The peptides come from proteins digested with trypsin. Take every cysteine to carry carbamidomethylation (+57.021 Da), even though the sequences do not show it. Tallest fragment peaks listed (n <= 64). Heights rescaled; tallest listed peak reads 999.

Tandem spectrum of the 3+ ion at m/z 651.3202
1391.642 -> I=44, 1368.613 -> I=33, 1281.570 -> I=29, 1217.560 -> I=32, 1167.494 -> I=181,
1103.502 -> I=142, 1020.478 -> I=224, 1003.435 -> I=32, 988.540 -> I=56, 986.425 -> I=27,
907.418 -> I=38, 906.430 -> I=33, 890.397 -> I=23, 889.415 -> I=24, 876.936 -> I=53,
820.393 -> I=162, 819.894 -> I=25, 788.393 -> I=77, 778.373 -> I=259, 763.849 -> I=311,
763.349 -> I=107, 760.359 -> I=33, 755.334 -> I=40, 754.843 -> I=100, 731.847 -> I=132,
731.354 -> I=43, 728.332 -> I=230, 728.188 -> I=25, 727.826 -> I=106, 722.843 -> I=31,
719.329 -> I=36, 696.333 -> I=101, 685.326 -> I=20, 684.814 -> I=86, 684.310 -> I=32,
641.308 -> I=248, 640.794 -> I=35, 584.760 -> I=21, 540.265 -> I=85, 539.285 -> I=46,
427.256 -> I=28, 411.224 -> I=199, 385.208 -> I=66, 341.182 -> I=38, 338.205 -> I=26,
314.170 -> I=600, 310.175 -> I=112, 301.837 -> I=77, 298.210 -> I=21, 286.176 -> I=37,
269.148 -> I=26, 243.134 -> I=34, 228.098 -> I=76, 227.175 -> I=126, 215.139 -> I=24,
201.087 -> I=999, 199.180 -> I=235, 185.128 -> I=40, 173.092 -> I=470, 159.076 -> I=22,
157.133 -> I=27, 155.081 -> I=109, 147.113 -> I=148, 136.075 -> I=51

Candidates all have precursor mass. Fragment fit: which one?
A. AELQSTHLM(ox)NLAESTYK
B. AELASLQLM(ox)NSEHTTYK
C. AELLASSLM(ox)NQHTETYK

Option C. b and y ions that find a matching peak: 6 for A, 9 for B and 17 for C.

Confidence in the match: 99%
Ion assignments:
* 147.113 = y1
* 310.175 = y2
* 411.224 = y3
* 540.265 = y4
* 641.308 = y5
* 778.373 = y6
* 906.430 = y7
* 1020.478 = y8
* 1167.494 = y9
* 640.794 = y10++
* 684.310 = y11++
* 727.826 = y12++
* 763.349 = y13++
* 819.894 = y14++
* 201.087 = b2
* 314.170 = b3
* 427.256 = b4
* 760.359 = y6-H2O
* 889.415 = y7-NH3
* 1003.435 = y8-NH3
* 1103.502 = y9-CH4SO
* 719.329 = y12-NH3++
* 731.354 = y13-CH4SO++
* 754.843 = y13-NH3++
* 173.092 = a2
* 286.176 = a3
* 157.133 = int(LA-CO)
* 159.076 = int(AS)
* 185.128 = int(LA)
* 199.180 = int(LL-CO)
* 215.139 = int(EL-CO)
* 227.175 = int(LL)
* 243.134 = int(EL)
* 298.210 = int(LLA)
* 136.075 = imm. Y